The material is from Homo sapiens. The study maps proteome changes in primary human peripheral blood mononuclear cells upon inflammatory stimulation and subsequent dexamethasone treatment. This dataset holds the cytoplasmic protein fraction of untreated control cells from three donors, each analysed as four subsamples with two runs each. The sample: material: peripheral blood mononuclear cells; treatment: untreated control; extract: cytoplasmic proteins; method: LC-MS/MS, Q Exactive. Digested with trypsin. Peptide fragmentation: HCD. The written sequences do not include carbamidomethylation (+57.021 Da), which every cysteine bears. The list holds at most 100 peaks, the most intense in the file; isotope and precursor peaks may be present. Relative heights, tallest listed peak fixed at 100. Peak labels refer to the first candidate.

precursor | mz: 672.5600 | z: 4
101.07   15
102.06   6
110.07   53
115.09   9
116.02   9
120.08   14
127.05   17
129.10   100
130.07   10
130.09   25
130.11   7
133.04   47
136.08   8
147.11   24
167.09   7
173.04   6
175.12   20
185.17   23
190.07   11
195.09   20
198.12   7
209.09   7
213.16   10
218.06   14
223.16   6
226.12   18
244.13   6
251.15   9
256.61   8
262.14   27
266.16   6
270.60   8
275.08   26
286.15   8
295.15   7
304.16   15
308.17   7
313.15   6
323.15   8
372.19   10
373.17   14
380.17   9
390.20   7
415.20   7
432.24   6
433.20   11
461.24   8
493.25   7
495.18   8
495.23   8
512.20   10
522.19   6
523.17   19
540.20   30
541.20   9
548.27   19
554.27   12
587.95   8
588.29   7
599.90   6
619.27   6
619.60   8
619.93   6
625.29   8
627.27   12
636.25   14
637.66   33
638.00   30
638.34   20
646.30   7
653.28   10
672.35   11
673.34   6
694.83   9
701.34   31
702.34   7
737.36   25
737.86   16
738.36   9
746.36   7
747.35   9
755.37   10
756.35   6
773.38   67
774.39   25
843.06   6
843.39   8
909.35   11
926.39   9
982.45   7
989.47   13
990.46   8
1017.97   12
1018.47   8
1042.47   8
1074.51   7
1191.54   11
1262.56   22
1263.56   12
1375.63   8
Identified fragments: imm. Q 101.07, imm. H 110.07, imm. F 120.08, y1-H2O 129.10, y1-NH3 130.09, y1-H2O M+1 130.11, a1 133.04, y1 147.11, internal GH-CO 167.09, a2 190.07, internal GH 195.09, internal PQ-CO 198.12, b2 218.06, internal HI-CO 223.16, internal PQ 226.12, y2-H2O 244.13, internal HI 251.15, y2 262.14, b6++ 270.60, b3 275.08, internal GHI 308.17, internal PQS 313.15, internal GAGH 323.15, y3-H2O 372.19, y3-NH3 373.17, y3 390.20, internal FQR 432.24, y4 461.24, a6 512.20, b6-H2O 522.19, b6 540.20, b6 M+1 541.20, y5 548.27, y15+++ 587.95, y15+++ M+1 588.29, a7 625.29, internal PQSAQD 627.27, b7 653.28, y13++ 737.36, y13++ M+1 737.86, y13++ M+2 738.36, y7-H2O 755.37, y7-NH3 756.35, y7 773.38, y7 M+1 774.39, y24+++ 843.06, y24+++ M+1 843.39, b10 926.39, y17++ 982.45, y18++ 1017.97, y18++ M+1 1018.47, y10 1042.47, y19++ 1074.51
Proposed sequence: CGGAGHIASDCKFQRPGDPQSAQDK
How sure: 0.99
Runners-up: -
Elemental formula: C109H171N37O39S2
Monoisotopic mass: 2686.1976 Da
Mass error: +4.9 ppm
Bonds covered: 15 of 24
Source protein: Splicing factor 1 (SF1, Q15637)
Location: 282-306
Species: Homo sapiens
Measured neutral mass: 2686.211 Da
Order not shown by the fragments: A4-H6, S9-D10, C11-K12, F13-R15, P16-D18, P19-Q20